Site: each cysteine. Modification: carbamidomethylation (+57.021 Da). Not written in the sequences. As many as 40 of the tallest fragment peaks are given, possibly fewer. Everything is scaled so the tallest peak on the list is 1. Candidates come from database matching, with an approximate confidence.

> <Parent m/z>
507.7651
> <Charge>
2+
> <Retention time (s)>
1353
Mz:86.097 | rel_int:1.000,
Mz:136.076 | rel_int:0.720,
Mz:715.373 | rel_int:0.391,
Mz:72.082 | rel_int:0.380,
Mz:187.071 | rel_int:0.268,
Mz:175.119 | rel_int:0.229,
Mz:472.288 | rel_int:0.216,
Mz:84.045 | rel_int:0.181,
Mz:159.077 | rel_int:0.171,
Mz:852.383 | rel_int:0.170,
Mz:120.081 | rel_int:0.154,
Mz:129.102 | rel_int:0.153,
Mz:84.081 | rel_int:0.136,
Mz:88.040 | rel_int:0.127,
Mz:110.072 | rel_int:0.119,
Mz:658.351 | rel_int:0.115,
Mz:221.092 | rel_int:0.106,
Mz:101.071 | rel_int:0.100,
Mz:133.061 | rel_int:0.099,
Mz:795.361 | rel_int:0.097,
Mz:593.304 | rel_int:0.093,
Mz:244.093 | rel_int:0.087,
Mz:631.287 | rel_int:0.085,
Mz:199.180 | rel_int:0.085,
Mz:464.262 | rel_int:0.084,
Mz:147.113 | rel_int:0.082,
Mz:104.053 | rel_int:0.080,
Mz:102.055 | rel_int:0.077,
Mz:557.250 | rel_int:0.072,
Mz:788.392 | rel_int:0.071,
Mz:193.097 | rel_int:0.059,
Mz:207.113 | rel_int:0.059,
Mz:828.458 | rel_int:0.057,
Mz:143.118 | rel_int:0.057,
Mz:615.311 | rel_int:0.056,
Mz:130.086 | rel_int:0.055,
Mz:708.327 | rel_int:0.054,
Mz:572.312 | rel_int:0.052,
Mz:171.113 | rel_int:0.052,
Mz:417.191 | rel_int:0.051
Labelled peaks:
72.082  imm(V)
84.045  imm(E-H2O)
86.097  imm(L/I)
88.040  a1+
102.055  imm(E)
143.118  int LG-CO
159.077  a2+
171.113  int LG
175.119  y1+
187.071  b2+
244.093  int GGE
472.288  y4+
658.351  y6+
715.373  y7+
828.458  y8+
Call: DALGGEPVTR
Estimated confidence: high, 99%
Close rivals: none close
PTMs: none
Elemental formula: C42H71N13O16
Precursor mass error: +1.5 ppm
Cleavages seen: 5 of 9
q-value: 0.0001
Organism: Myxococcus xanthus
Precursor neutral mass: 1013.516 Da
Residues the ladder does not order: D1-A2, G5-E6, P7-T9
Probable second peptide in the scan: YGSDEAAFR (2+), giving b2+ 221.092, y4+ 464.262, y5+ 593.304, y6+ 708.327, y7+ 795.361, y8+ 852.383

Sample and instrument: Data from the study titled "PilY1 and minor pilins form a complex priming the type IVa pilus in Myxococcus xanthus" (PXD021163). The specimen is from Myxococcus xanthus DK 1622. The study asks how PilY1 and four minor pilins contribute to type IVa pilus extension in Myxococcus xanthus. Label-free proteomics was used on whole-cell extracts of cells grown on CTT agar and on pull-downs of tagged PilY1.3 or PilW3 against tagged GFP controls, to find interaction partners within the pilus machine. Experimental condition: strain: DK1622 derivative. For digestion, trypsin was used. Instrument: Q Exactive.